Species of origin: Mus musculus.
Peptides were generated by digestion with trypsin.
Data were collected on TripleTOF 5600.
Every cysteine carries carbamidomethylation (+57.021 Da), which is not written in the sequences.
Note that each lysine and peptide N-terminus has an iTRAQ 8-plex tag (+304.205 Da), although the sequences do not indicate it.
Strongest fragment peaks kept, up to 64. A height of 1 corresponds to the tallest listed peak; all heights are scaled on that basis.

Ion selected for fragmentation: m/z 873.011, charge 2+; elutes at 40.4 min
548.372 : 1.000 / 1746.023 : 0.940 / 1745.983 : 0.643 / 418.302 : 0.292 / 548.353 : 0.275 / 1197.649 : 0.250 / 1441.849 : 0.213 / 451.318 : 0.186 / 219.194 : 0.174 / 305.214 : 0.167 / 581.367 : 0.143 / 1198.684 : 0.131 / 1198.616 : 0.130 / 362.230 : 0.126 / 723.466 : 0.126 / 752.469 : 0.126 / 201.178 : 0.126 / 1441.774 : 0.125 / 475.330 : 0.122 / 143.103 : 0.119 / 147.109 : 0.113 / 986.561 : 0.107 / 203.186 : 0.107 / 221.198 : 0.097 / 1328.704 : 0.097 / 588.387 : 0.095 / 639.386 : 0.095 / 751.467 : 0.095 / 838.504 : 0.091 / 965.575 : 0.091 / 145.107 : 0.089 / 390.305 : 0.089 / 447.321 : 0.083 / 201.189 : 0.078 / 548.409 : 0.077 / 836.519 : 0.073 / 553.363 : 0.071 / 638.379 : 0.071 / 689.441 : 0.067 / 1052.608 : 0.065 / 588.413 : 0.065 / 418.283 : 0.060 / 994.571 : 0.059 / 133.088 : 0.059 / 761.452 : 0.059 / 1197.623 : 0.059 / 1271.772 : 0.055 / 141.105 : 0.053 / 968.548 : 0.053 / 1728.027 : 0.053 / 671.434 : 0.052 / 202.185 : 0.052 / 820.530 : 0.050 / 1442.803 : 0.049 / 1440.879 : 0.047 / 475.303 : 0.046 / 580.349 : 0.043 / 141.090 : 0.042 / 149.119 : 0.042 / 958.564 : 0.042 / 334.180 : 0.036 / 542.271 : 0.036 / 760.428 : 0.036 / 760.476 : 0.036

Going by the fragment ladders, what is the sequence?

Charge 2+ and m/z 873.011 put the neutral mass of the precursor at 1744.007 Da.

y series (read from the C-terminus; start 19.018, water plus a proton):
y1 451.318: +432.300 = K(+304.21)
y2 548.372: +97.054 = P
y 994.571: +446.199 = an unresolved gap
Subtracting the last y ion from MH+: 750.44 = an unresolved gap

Start at 1.007 (a proton) and follow the b series from the N-terminus:
b1 418.302: +417.295 = L/I with the terminal +304.21
b2 581.367: +163.065 = Y
b3 638.379: +57.012 = G
b4 751.467: +113.088 = L/I
b5 838.504: +87.037 = S
b 1197.649: +359.145 = an unresolved gap
What is left from the last b ion to MH+ less water: 529.36 = tentatively K(+304.21) + P, order unknown

That gives LYGLS{359.145}PK; these steps do not settle the rest. I and L are not distinguished.

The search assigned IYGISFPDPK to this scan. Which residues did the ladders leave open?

- FPD: calculated 359.148, observed 359.145
Whole peptide: calculated 1744.002 Da, measured 1744.007.

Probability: 0.99
What each peak is: 305.214 = cleaved tag; 334.180 = int YGI; 390.305 = a1; 418.302 = b1; 451.318 = y1; 548.372 = y2; 553.363 = a2; 581.367 = b2; 638.379 = b3; 751.467 = b4; 838.504 = b5; 994.571 = y6; 1197.649 = b8